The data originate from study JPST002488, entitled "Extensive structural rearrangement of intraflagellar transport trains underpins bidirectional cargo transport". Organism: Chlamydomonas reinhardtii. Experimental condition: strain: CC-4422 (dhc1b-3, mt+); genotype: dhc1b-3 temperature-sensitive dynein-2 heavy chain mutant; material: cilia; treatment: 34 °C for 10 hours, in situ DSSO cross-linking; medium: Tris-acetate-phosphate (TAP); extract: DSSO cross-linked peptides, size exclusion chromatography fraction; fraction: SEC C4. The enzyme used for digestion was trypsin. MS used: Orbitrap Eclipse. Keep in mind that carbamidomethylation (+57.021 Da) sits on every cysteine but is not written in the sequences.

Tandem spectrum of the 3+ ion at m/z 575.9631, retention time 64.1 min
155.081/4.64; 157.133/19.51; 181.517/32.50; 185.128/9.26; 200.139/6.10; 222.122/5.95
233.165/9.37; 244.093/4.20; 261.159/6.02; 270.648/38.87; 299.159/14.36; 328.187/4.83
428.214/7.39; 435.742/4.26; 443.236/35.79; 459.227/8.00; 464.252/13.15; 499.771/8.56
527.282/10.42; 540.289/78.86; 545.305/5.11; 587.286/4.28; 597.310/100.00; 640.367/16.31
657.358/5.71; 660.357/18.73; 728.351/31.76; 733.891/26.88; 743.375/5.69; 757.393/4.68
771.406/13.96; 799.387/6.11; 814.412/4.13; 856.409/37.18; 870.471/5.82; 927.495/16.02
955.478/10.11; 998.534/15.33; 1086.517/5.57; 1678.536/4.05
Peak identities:
int GP	155.08
a2	157.13
b2	185.13
y5(2+)	222.12
int QD	244.09
y6(2+)	270.65
y7(2+)	299.16
int DVL	328.19
b4	428.21
y5	443.24
int DVLM	459.23
b5	527.28
y6	540.29
y7	597.31
b6	640.37
y8	728.35
b7	771.41
y9	799.39
y10	856.41
b8	870.47
b9	927.50
y11	955.48
b10	998.53
y12	1086.52
Match: AIQDVLMVGAMGPPGGGR
Confidence: 99%
Modified residues: none | Share of listed intensity explained: 76% | Bonds covered: 11 of 17 | Organism: Chlamydomonas reinhardtii | Measured neutral mass: 1724.867 Da | Stretches of unproven order: A1-I2, Q3-D4, P14-R18